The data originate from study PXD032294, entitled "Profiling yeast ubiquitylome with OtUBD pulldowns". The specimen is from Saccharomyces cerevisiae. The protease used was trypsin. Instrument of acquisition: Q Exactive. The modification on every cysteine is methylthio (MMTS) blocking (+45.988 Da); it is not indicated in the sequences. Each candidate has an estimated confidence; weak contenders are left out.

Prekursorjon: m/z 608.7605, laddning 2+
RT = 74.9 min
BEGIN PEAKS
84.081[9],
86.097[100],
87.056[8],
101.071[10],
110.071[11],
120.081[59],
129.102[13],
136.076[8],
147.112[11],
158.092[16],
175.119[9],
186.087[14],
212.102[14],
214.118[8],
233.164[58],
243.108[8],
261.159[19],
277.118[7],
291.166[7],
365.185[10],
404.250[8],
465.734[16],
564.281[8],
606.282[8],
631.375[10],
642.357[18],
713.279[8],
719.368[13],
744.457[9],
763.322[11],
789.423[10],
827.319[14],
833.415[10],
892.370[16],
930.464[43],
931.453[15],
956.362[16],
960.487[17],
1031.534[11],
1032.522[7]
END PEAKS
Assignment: IFENCAQM(ox)AK
Confidence: firm, 99%
Mods: oxidation on M8 | Calculated mass: 1215.5086 Da | Mass error: -1.8 ppm | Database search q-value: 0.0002 | Species: Saccharomyces cerevisiae | Neutral mass: 1215.506 Da | Order not fixed by the main ion series: I1-F2, A6-Q7, M8-A9
Explained peaks:
* 86.10 = imm L/I
* 120.08 = imm F
* 233.16 = a2
* 261.16 = b2
* 956.36 = y8
* 827.32 = y7
* 129.10 = y1-H2O
* 147.11 = y1
* 763.32 = y7-CH4SO
* 101.07 = imm Q
* 365.19 = y3
* 84.08 = imm K-NH3
* 564.28 = y5
* 87.06 = imm N
* 713.28 = y6
* 277.12 = int FE
Likely interfering peptide: VNQELVQLGSK (2+, m/z 607.84): b2 214.12, y3 291.17, y4 404.25, y6 631.38, y7 744.46